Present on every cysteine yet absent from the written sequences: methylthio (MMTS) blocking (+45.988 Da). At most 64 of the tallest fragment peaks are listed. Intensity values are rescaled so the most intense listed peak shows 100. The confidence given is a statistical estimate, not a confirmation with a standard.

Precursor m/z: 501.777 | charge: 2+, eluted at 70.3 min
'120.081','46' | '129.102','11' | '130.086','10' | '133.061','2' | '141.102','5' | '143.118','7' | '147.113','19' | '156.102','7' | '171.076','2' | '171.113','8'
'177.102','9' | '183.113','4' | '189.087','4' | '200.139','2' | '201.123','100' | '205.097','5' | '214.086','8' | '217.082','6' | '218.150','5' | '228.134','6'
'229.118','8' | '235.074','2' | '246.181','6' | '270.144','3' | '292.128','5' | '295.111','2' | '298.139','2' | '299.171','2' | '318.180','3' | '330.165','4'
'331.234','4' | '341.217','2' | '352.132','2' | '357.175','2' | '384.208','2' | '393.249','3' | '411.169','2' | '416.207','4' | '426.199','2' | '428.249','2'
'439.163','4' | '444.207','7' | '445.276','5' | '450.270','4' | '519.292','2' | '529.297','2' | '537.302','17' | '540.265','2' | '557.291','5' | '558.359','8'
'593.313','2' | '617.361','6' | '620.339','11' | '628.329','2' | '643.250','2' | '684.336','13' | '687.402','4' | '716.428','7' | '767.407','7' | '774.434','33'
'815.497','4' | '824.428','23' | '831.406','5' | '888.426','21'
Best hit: DISELNLAK
Reliability: confident
Theoretical neutral mass: 1001.5393 Da; Explained intensity: 48%; Protein: UBC core domain-containing protein (AXG93_2865s1030, A0A176W868); Residues: 37-45; Species: Marchantia polymorpha; Precursor neutral mass: 1001.539 Da; Order taken from the database: D1-I2
Assigned peaks: 129.102 (y1-H2O); 130.086 (y1-NH3); 147.113 (y1); 189.087 (internal SE-CO); 200.139 (y2-H2O); 201.123 (a2); 217.082 (internal SE); 218.150 (y2); 228.134 (internal LN); 229.118 (b2); 298.139 (b3-H2O); 299.171 (internal NLA); 330.165 (internal ISE); 331.234 (y3); 341.217 (internal LNL); 357.175 (internal ELN); 428.249 (y4-NH3); 444.207 (internal SELN); 445.276 (y4); 540.265 (b5-H2O); 558.359 (y5); 687.402 (y6); 774.434 (y7)
Probably co-isolated: LGFM(+15.99)SGFVK (2+), giving 171.113 (b2); 246.181 (y2); 318.180 (b3); 393.249 (y3); 450.270 (y4); 537.302 (y5); 684.336 (y6); 831.406 (y7); 888.426 (y8)

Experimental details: Organism(s): Marchantia polymorpha. Protease: trypsin. Precursors were fragmented using HCD; instrument: Orbitrap Exploris 480.